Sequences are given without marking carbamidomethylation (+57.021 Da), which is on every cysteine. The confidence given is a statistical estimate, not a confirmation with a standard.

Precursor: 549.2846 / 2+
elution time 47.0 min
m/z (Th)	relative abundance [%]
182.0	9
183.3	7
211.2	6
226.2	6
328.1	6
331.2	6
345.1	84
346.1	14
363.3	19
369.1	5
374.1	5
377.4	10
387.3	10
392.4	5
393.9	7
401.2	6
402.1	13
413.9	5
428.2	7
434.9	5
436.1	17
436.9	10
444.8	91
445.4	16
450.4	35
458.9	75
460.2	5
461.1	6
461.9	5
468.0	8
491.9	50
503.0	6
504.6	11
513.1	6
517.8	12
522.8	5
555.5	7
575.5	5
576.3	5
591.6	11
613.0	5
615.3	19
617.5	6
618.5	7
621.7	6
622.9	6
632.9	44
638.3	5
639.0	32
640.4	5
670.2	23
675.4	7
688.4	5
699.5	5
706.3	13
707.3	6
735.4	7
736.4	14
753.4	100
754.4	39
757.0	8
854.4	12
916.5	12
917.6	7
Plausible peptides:
1. DKKGNPIYY (99%)
Calculated mass: 1096.5553 Da
Mass error: -0.6 ppm
Bond coverage: 5 of 8
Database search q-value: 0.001
Species: Schizosaccharomyces pombe
Order not shown by the fragments: K3-P6
Annotated peaks: 182.0 y1, 226.2 b2-H2O, 345.1 y2, 377.4 b7(2+), 401.2 a4, 458.9 b8(2+), 491.9 y8(2+), 640.4 b6, 735.4 b7-H2O, 736.4 b7-NH3, 753.4 b7, 754.4 b7 13C, 854.4 y7, 916.5 b8, 917.6 b8 13C

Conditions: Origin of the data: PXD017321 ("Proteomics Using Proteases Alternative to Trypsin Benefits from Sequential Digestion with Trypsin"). Taxon: Schizosaccharomyces pombe OY26. Sample details: strain: oy26; material: whole cell lysate; extract: in-gel digest with AspN. For digestion, Asp-N was used. The measurements used LTQ Orbitrap Elite as the mass spectrometer and CID for fragmentation. Fragment tolerance: 0.5 m/z.